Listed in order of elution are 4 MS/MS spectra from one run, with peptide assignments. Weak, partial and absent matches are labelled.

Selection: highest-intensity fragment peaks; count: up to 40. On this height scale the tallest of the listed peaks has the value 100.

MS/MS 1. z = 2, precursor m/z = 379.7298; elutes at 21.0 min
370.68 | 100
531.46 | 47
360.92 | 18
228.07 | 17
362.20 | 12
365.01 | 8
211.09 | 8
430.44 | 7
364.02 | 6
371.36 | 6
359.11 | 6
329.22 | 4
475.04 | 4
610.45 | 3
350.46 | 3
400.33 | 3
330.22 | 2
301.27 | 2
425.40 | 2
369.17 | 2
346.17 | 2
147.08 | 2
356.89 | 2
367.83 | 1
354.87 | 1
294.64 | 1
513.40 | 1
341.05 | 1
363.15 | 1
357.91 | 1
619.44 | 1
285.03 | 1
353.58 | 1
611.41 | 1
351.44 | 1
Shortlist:
#1 VQTAALR (75%)
Marked peaks: 211.09 is b2-NH3, 228.07 is b2, 301.27 is a3, 329.22 is b3, 359.11 is y3, 370.68 is parent-H2O^2+, 400.33 is b4, 430.44 is y4, 531.46 is y5

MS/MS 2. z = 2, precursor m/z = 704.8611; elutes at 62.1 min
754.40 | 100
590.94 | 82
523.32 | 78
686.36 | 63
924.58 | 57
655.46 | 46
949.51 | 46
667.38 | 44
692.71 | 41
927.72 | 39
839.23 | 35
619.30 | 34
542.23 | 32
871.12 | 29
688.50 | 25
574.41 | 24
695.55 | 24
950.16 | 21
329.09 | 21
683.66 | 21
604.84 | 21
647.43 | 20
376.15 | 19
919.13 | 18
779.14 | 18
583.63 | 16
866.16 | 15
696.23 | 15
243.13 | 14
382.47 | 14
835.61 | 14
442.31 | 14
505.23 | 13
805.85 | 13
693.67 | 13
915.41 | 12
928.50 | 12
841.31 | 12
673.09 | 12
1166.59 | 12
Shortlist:
#1 IELEGISVM[Oxidation]VM[Oxidation]R (99%)
Modified residues: oxidation on M9 and oxidation on M11 | Precursor mass error: -1.8 ppm | Backbone bonds with an ion: 5 of 11 | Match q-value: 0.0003
Marked peaks: 243.13 is b2, 542.23 is b5, 655.46 is b6, 667.38 is y5, 696.23 is parent-H2O^2+, 754.40 is y6, 924.58 is y8, 1166.59 is y10

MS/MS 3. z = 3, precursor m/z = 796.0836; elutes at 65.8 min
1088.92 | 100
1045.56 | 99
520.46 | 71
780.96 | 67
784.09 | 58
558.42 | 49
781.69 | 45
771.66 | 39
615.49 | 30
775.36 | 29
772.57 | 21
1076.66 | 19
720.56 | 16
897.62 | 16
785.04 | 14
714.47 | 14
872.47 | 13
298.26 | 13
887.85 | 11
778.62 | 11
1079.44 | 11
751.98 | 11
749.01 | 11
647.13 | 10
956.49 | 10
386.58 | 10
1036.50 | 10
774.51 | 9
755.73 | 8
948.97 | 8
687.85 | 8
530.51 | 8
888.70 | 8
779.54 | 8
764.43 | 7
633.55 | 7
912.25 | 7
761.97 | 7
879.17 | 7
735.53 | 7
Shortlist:
#1 MTTQQIDLQGPGPWGFRLVGGK (60%)
#2 PISPGLSYASHTVGFTPPTSLTR (10%)
More than one sequence is compatible with the scan.
Marked peaks under the best match: 530.51 is b9^2+

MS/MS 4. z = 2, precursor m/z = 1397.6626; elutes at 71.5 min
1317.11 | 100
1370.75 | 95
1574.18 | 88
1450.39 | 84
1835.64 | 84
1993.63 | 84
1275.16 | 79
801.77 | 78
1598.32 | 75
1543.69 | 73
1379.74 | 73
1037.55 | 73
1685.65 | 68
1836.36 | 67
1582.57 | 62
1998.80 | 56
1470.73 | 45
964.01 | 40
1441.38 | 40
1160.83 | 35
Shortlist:
#1 TGPLGC[+71.0371]SNYDNLDSVSSVLVQSPENK (60%)
Marked peaks: 801.77 is y15^2+, 964.01 is b9, 1993.63 is y18 or b19

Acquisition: The sample was obtained from Homo sapiens. The sample: strain: PC-3; material: cells; health: lung adenocarcinoma. Digestion was done with trypsin. Fragmentation by CID; spectra measured on LTQ Orbitrap. Fragment masses are of low resolution, good to about 0.5 m/z.